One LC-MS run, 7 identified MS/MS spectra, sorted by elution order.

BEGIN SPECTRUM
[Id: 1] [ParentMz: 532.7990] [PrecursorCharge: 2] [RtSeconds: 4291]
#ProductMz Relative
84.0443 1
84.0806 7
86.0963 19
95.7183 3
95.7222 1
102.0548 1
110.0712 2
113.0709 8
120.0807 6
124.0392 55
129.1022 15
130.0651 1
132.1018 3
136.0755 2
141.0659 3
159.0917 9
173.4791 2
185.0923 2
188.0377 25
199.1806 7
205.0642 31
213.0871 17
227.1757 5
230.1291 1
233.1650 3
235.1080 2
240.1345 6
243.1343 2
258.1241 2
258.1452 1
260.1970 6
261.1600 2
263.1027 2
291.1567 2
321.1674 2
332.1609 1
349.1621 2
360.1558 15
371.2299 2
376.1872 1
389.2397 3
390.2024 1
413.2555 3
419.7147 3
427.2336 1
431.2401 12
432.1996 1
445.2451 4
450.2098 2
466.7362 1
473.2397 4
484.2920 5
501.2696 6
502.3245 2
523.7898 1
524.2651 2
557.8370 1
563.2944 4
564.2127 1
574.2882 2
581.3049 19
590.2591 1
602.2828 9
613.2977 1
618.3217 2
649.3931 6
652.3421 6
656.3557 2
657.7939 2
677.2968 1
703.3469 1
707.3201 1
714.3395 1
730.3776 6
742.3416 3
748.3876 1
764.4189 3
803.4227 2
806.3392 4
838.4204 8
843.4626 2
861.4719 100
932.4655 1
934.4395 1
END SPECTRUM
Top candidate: LLWAPGGHTI, probability 99%
Bonds covered: 5 of 9; Neutral mass: 1063.583 Da
Ions assigned: 132.1018 = y1; 427.2336 = y4; 581.3049 = y6; 291.1567 = y6++; 652.3421 = y7; 838.4204 = y8; 419.7147 = y8++; 227.1757 = b2; 413.2555 = b3; 484.2920 = b4; 563.2944 = y6-H2O; 199.1806 = a2; 523.7898 = precursor-H2O++; 86.0963 = immonium L/I; 110.0712 = immonium H; 159.0917 = immonium W
Another precursor seems to contribute: GM[Oxidation]PDFLEKL [z=2] - 205.0642 = b2; 260.1970 = y2; 389.2397 = y3; 502.3245 = y4; 564.2127 = b5; 649.3931 = y5; 677.2968 = b6; 764.4189 = y6; 806.3392 = b7; 861.4719 = y7; 934.4395 = b8

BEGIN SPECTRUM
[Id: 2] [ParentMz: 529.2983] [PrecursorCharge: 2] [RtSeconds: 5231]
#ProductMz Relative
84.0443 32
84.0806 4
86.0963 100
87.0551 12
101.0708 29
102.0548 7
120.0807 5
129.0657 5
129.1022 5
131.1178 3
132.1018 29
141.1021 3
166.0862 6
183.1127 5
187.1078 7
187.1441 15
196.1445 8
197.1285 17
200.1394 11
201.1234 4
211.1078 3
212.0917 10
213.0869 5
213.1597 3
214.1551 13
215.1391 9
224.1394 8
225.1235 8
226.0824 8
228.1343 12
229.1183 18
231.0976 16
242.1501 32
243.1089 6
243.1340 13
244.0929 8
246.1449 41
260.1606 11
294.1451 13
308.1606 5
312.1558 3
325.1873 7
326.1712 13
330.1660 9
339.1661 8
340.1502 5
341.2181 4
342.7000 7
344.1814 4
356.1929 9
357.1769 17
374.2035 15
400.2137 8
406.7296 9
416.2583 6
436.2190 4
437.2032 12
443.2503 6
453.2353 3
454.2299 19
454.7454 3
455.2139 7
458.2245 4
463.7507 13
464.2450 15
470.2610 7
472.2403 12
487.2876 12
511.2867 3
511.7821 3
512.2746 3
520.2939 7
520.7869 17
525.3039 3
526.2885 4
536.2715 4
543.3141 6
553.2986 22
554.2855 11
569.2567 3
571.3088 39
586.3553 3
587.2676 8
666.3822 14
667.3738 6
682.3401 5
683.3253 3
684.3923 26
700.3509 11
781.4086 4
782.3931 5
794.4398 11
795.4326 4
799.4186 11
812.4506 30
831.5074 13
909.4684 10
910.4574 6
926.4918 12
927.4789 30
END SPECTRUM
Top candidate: QLTEVLQNL, probability 99%
Bonds covered: 6 of 8; Neutral mass: 1056.582 Da
Ions assigned: 132.1018 = y1; 246.1449 = y2; 374.2035 = y3; 487.2876 = y4; 586.3553 = y5; 242.1501 = b2; 472.2403 = b4; 571.3088 = b5; 684.3923 = b6; 812.4506 = b7; 926.4918 = b8; 228.1343 = y2-H2O; 229.1183 = y2-NH3; 356.1929 = y3-H2O; 357.1769 = y3-NH3; 470.2610 = y4-NH3; 799.4186 = y7-NH3; 224.1394 = b2-H2O; 225.1235 = b2-NH3; 325.1873 = b3-H2O; 326.1712 = b3-NH3; 454.2299 = b4-H2O; 455.2139 = b4-NH3; 553.2986 = b5-H2O; 554.2855 = b5-NH3; 666.3822 = b6-H2O; 794.4398 = b7-H2O; 795.4326 = b7-NH3; 909.4684 = b8-NH3; 101.0708 = a1; 214.1551 = a2; 543.3141 = a5; 520.2939 = precursor-H2O++; 520.7869 = precursor-NH3++; 213.0869 = internal-TE-H2O; 213.1597 = internal-VL; 231.0976 = internal-TE; 243.1089 = internal-QN; 312.1558 = internal-TEV-H2O; 330.1660 = internal-TEV; 341.2181 = internal-VLQ; 443.2503 = internal-LTEV; 84.0443 = immonium E-H2O; 86.0963 = immonium L/I; 87.0551 = immonium N; 102.0548 = immonium E
Another precursor seems to contribute: TLENELVQL [z=2] - 215.1391 = b2; 260.1606 = y2; 344.1814 = b3; 458.2245 = b4; 587.2676 = b5; 700.3509 = b6; 927.4789 = b8

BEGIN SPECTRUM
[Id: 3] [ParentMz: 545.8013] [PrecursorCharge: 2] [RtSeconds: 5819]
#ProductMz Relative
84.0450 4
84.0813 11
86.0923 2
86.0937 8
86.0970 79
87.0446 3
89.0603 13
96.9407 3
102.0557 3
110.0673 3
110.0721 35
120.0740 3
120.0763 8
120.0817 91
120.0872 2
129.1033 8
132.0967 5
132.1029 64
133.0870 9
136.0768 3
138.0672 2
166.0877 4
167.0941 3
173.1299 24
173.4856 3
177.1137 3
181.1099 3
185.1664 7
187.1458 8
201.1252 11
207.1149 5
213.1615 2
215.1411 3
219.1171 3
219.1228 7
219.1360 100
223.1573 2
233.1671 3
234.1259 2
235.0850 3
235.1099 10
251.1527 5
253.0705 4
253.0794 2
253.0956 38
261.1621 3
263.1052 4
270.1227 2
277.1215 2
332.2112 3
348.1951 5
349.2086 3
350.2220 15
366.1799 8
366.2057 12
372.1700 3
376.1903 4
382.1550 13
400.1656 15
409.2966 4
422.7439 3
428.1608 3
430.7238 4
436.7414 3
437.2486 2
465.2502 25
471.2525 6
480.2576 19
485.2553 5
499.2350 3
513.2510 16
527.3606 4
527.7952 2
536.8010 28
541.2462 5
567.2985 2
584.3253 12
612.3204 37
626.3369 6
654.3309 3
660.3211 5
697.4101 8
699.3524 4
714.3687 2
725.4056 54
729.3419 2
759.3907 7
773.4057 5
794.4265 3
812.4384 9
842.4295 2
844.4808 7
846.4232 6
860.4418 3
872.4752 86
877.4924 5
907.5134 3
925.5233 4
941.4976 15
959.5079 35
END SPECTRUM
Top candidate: VIHDFLFSL, probability 99%
Bonds covered: 7 of 8; Neutral mass: 1089.588 Da
Ions assigned: 132.1029 = y1; 219.1360 = y2; 366.2057 = y3; 213.1615 = b2; 350.2220 = b3; 465.2502 = b4; 612.3204 = b5; 725.4056 = b6; 872.4752 = b7; 436.7414 = b7++; 959.5079 = b8; 480.2576 = b8++; 201.1252 = y2-H2O; 348.1951 = y3-H2O; 860.4418 = y7-H2O; 430.7238 = y7-H2O++; 332.2112 = b3-H2O; 941.4976 = b8-H2O; 471.2525 = b8-H2O++; 185.1664 = a2; 584.3253 = a5; 697.4101 = a6; 844.4808 = a7; 536.8010 = precursor-H2O++; 207.1149 = internal-FS-CO; 223.1573 = internal-IH-CO; 233.1671 = internal-FL-CO; 235.1099 = internal-FS; 251.1527 = internal-IH; 253.0956 = internal-HD; 261.1621 = internal-FL; 263.1052 = internal-DF; 366.1799 = internal-IHD; 376.1903 = internal-DFL; 400.1656 = internal-HDF; 513.2510 = internal-IHDF; 86.0970 = immonium L/I; 110.0721 = immonium H; 120.0817 = immonium F

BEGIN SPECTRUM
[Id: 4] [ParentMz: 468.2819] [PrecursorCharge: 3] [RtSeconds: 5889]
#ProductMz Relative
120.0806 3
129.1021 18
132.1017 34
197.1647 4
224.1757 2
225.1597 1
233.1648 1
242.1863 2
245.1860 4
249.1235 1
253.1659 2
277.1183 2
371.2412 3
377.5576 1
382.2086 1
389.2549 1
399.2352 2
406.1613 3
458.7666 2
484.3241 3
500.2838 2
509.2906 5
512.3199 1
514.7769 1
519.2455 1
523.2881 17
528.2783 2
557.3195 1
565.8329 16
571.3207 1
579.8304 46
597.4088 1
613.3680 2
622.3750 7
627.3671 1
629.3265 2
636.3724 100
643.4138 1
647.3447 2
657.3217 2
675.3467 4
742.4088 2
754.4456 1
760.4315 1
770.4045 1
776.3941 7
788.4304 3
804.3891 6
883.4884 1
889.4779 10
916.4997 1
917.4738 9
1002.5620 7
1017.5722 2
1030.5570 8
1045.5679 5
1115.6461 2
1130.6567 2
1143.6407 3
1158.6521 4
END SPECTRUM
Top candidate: KLFEEIREILL, probability 99%
Bonds covered: 8 of 10; Neutral mass: 1401.824 Da
Ions assigned: 132.1017 = y1; 245.1860 = y2; 643.4138 = y5; 242.1863 = b2; 389.2549 = b3; 647.3447 = b5; 760.4315 = b6; 458.7666 = b7++; 1045.5679 = b8; 523.2881 = b8++; 1158.6521 = b9; 579.8304 = b9++; 636.3724 = b10++; 1143.6407 = y9-H2O; 224.1757 = b2-H2O; 225.1597 = b2-NH3; 371.2412 = b3-H2O; 500.2838 = b4-H2O; 629.3265 = b5-H2O; 742.4088 = b6-H2O; 514.7769 = b8-NH3++; 571.3207 = b9-NH3++; 627.3671 = b10-H2O++; 1017.5722 = a8; 1130.6567 = a9; 249.1235 = internal-FE-CO; 277.1183 = internal-FE; 399.2352 = internal-EIR; 406.1613 = internal-FEE; 512.3199 = internal-IREI; 519.2455 = internal-LFEE; 528.2783 = internal-EEIR; 120.0806 = immonium F

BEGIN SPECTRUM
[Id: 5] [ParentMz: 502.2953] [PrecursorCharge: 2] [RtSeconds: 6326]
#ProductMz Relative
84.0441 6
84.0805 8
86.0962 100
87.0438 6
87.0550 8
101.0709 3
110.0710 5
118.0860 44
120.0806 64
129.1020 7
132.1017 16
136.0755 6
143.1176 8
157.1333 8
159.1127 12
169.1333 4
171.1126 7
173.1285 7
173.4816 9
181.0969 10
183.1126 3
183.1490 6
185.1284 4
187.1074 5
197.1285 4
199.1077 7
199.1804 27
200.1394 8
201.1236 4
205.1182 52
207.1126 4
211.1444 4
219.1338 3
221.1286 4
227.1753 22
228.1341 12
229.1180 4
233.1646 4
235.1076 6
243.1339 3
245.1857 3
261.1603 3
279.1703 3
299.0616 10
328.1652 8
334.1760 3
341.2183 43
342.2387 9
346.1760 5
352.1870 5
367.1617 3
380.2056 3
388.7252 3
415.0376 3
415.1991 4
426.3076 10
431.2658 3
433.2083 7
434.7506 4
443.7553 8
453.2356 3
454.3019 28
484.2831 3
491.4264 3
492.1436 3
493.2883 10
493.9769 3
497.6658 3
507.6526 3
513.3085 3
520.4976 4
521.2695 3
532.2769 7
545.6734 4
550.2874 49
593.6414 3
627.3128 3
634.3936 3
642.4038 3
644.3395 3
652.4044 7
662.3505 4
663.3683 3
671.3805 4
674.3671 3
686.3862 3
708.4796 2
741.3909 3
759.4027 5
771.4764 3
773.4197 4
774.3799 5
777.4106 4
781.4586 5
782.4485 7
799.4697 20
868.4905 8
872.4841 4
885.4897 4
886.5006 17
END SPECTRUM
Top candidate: ILNLPTFSV, probability 99%
Bonds covered: 7 of 8; Neutral mass: 1002.576 Da
Ions assigned: 118.0860 = y1; 205.1182 = y2; 352.1870 = y3; 453.2356 = y4; 550.2874 = y5; 663.3683 = y6; 777.4106 = y7; 227.1753 = b2; 341.2183 = b3; 454.3019 = b4; 652.4044 = b6; 799.4697 = b7; 886.5006 = b8; 187.1074 = y2-H2O; 334.1760 = y3-H2O; 532.2769 = y5-H2O; 759.4027 = y7-H2O; 872.4841 = y8-H2O; 634.3936 = b6-H2O; 781.4586 = b7-H2O; 782.4485 = b7-NH3; 868.4905 = b8-H2O; 199.1804 = a2; 426.3076 = a4; 771.4764 = a7; 493.2883 = precursor-H2O++; 171.1126 = internal-PT-CO; 181.0969 = internal-PT-H2O; 183.1490 = internal-LP-CO; 199.1077 = internal-PT; 200.1394 = internal-LN-CO; 207.1126 = internal-FS-CO; 211.1444 = internal-LP; 228.1341 = internal-LN; 235.1076 = internal-FS; 328.1652 = internal-PTF-H2O; 346.1760 = internal-PTF; 433.2083 = internal-PTFS; 86.0962 = immonium L/I; 87.0550 = immonium N; 120.0806 = immonium F

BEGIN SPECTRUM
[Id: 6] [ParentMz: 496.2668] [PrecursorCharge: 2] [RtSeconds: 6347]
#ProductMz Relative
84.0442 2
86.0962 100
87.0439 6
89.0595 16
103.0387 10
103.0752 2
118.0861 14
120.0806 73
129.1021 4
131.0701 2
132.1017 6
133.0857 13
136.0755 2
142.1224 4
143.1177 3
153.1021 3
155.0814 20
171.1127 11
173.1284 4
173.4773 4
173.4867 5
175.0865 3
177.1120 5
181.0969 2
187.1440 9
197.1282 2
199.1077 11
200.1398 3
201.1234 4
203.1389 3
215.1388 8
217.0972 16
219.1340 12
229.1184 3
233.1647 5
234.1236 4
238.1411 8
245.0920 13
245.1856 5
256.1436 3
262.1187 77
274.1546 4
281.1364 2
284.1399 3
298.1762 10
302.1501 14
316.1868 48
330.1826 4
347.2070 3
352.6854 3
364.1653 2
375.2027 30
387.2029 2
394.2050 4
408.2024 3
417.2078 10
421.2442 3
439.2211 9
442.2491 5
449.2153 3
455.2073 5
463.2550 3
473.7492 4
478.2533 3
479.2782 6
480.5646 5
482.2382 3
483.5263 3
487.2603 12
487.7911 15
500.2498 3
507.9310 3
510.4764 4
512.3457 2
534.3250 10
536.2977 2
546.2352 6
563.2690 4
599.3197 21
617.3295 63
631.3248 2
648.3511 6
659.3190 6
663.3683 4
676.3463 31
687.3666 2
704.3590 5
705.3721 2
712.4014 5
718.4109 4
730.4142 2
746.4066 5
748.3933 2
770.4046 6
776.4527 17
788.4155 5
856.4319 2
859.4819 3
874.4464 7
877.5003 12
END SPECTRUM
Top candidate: FNIPGFPTV, probability 99%
Bonds covered: 6 of 8; Neutral mass: 990.519 Da
Ions assigned: 118.0861 = y1; 219.1340 = y2; 316.1868 = y3; 463.2550 = y4; 617.3295 = y6; 730.4142 = y7; 262.1187 = b2; 375.2027 = b3; 676.3463 = b6; 874.4464 = b8; 201.1234 = y2-H2O; 298.1762 = y3-H2O; 599.3197 = y6-H2O; 712.4014 = y7-H2O; 245.0920 = b2-NH3; 659.3190 = b6-NH3; 856.4319 = b8-H2O; 234.1236 = a2; 347.2070 = a3; 648.3511 = a6; 487.2603 = precursor-H2O++; 155.0814 = internal-PG; 171.1127 = internal-PT-CO; 181.0969 = internal-PT-H2O; 199.1077 = internal-PT; 302.1501 = internal-PGF; 500.2498 = internal-PGFPT; 86.0962 = immonium L/I; 120.0806 = immonium F

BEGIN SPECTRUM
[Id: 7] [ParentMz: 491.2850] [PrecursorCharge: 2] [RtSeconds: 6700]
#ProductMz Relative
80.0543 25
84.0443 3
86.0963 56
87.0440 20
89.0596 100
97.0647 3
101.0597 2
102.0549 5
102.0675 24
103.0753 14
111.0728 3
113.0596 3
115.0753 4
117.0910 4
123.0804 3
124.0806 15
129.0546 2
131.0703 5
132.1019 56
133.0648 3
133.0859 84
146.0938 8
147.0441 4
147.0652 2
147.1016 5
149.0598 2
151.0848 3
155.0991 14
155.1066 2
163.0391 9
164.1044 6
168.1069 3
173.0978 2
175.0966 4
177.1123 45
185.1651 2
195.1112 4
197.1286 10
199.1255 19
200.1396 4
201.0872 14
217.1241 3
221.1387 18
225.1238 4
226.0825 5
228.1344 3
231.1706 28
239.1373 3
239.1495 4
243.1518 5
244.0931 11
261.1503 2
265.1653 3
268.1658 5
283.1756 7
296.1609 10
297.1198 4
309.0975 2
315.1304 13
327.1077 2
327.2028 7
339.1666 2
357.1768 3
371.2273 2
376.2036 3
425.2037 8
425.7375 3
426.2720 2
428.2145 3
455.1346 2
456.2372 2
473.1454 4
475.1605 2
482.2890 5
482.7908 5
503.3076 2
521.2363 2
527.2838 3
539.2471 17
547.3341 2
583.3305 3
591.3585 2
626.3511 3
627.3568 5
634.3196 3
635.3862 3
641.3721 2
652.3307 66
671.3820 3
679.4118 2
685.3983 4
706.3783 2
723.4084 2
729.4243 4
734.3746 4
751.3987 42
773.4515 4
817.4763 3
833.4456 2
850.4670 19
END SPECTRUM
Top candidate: [Gln->pyro-Glu]-QLAENLVVI, probability 99%
Bonds covered: 7 of 8; Neutral mass: 980.555 Da
Ions assigned: 132.1019 = y1; 231.1706 = y2; 225.1238 = b2; 296.1609 = b3; 425.2037 = b4; 539.2471 = b5; 652.3307 = b6; 751.3987 = b7; 850.4670 = b8; 521.2363 = b5-H2O; 634.3196 = b6-H2O; 734.3746 = b7-NH3; 833.4456 = b8-NH3; 84.0443 = a1; 197.1286 = a2; 268.1658 = a3; 723.4084 = a7; 297.1198 = internal-AEN-H2O; 315.1304 = internal-AEN; 327.2028 = internal-NLV; 339.1666 = internal-ENL-H2O; 357.1768 = internal-ENL; 426.2720 = internal-NLVV; 428.2145 = internal-LAEN; 86.0963 = immonium L/I; 102.0549 = immonium E

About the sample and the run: Source organism: Homo sapiens. Proteolytic digestion was not part of the sample preparation. Instrument: Orbitrap Fusion, HCD.